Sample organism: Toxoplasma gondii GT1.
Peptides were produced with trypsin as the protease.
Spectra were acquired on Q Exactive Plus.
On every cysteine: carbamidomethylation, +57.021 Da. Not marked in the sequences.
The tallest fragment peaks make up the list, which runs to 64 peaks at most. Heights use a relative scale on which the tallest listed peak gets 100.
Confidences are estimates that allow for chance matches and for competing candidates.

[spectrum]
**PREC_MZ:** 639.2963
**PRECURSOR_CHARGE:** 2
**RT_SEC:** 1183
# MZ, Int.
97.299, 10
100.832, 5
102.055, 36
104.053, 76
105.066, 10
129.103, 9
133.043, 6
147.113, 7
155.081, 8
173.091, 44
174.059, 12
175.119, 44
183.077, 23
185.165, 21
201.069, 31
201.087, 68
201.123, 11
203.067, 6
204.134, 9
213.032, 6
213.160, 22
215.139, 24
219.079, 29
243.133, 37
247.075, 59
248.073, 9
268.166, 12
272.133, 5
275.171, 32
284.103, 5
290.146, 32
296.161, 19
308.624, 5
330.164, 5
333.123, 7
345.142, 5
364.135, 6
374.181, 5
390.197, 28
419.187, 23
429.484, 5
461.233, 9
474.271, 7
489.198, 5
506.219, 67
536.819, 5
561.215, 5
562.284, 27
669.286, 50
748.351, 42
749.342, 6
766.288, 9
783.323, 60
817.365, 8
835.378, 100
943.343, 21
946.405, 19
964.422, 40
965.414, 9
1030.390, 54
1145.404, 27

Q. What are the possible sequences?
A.
1. EALESGETADAGK | 99%

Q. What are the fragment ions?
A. 102.06 [a1], 129.10 [y1-H2O], 147.11 [y1], 173.09 [a2], 183.08 [b2-H2O], 201.09 [b2], 204.13 [y2], 275.17 [y3], 296.16 [b3-H2O], 330.16 [int. LES], 390.20 [y4], 461.23 [y5], 562.28 [y6], 748.35 [y8], 817.37 [b8], 835.38 [y9], 946.41 [y10-H2O], 964.42 [y10]
Looks chimeric with: MDSCNYSEDR (2+), giving 175.12 [y1], 247.08 [b2], 290.15 [y2], 419.19 [y3], 506.22 [y4], 669.29 [y5], 783.32 [y6], 1030.39 [y8]